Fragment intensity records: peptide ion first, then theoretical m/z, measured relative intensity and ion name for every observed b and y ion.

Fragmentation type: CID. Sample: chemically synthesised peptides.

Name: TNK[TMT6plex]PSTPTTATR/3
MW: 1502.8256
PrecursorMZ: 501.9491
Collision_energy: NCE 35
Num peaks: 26
175.119 2 y1
216.098 6 b2
276.167 2 y2
287.182 17 b3++
323.680 17 y6++
335.708 3 b4++
347.204 2 y3
374.203 3 y7++
379.224 9 b5++
429.748 37 b6++
448.251 15 y4
466.246 100 y9++
478.274 4 b7++
528.798 3 b8++
549.299 4 y5
573.356 56 b3
579.322 1 b9++
614.840 7 b10++
644.875 20 y10++
646.352 60 y6
665.364 4 b11++
747.400 9 y7
757.441 4 b5
834.432 4 y8
858.488 8 b6
931.484 12 y9

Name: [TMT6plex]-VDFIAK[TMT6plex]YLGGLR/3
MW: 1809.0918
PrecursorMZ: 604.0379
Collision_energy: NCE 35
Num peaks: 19
175.119 3 y1
329.239 7 b1
402.246 6 y4
444.266 47 b2
515.330 4 y5
518.329 3 y7++
553.848 6 y8++
566.860 32 b6++
591.334 8 b3
610.390 4 y9++
648.392 27 b7++
678.393 6 y6
683.924 100 y10++
704.418 19 b4
733.445 17 b9++
741.438 33 y11++
761.955 45 b10++
775.455 2 b5
818.497 35 b11++

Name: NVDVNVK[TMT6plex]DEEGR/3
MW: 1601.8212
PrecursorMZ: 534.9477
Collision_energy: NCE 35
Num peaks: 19
175.119 2 y1
214.119 9 b2
232.140 2 y2
329.146 3 b3
361.183 2 y3
428.214 5 b4
481.759 11 y6++
490.226 3 y4
499.795 3 b7++
557.309 2 b8++
588.315 17 y8++
605.253 6 y5
621.830 2 b9++
637.849 12 y9++
641.325 2 b6
686.351 6 b10++
695.362 100 y10++
714.862 2 b11++
744.896 1 y11++

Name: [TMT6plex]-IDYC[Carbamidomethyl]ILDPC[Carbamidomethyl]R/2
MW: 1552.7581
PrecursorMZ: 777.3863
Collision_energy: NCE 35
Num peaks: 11
343.254 2 b1
432.202 77 y3
458.281 12 b2
547.229 1 y4
621.345 2 b3
894.459 3 b5
933.428 1 y7
1007.543 5 b6
1096.491 9 y8
1122.570 100 b7
1211.518 3 y9

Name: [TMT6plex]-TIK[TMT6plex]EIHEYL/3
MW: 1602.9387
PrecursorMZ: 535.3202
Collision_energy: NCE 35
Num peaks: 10
295.165 18 y2
401.284 3 b3++
424.208 3 y3
465.805 100 b4++
522.347 50 b5++
561.267 6 y4
590.876 88 b6++
655.398 82 b7++
674.351 12 y5
736.929 6 b8++

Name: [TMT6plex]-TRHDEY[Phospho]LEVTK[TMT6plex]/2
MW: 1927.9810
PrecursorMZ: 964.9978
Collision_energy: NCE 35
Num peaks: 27
331.218 6 b1
376.276 37 y1
477.323 31 y2
487.319 12 b2
576.392 37 y3
595.799 2 y7++
612.784 2 b7++
624.378 9 b3
653.312 3 y8++
677.306 5 b8++
705.434 10 y4
726.840 5 b9++
739.405 100 b4
777.364 7 b10++
799.893 5 y10++
818.518 13 y5
868.447 32 b5
1061.548 19 y6
1111.477 7 b6
1190.591 32 y7
1224.561 3 b7
1305.618 20 y8
1353.604 24 b8
1442.677 21 y9
1452.672 26 b9
1553.720 9 b10
1598.778 1 y10

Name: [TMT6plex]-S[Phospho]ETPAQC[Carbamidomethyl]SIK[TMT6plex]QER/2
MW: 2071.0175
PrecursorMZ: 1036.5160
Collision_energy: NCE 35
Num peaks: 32
304.162 3 y2
397.169 6 b1
432.220 13 y3
495.301 5 y6++
526.211 12 b2
575.316 12 y7++
627.259 10 b3
639.345 3 y8++
674.864 10 y9++
723.390 22 y10++
724.312 6 b4
773.914 38 y11++
789.478 36 y4
795.349 11 b5
820.910 8 b10++
838.435 40 y12++
884.939 3 b11++
902.562 24 y5
923.407 20 b6
949.460 30 b12++
1083.438 2 b7
1149.625 23 y7
1170.470 3 b8
1277.683 13 y8
1283.554 3 b9
1348.720 3 y9
1445.773 100 y10
1546.821 26 y11
1640.812 5 b10
1675.864 13 y12
1768.870 4 b11
1897.913 12 b12